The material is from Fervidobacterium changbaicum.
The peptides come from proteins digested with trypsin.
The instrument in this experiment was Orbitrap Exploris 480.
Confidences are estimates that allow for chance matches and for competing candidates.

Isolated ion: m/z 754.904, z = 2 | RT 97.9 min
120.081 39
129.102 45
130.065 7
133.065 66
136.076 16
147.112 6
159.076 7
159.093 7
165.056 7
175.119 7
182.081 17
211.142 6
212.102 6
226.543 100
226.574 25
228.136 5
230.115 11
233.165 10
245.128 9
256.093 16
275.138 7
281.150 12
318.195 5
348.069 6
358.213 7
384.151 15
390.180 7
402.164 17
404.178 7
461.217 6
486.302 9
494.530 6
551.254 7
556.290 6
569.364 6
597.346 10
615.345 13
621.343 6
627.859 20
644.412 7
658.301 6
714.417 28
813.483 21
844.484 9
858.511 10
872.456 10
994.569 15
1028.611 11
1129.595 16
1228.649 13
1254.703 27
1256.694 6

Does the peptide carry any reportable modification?
Nope.

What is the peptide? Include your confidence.
DGTQLPFLKEVVY, 99%

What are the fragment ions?
120.081 [Imm-F], 136.076 [Imm-Y], 182.081 [y1], 256.093 [b3-H2O], 281.150 [y2], 358.213 [LPF internal], 384.151 [b4-H2O], 402.164 [b4], 556.290 [b10-H2O++], 714.417 [PFLKEV internal], 872.456 [b8], 994.569 [y8], 1129.595 [b10], 1228.649 [b11]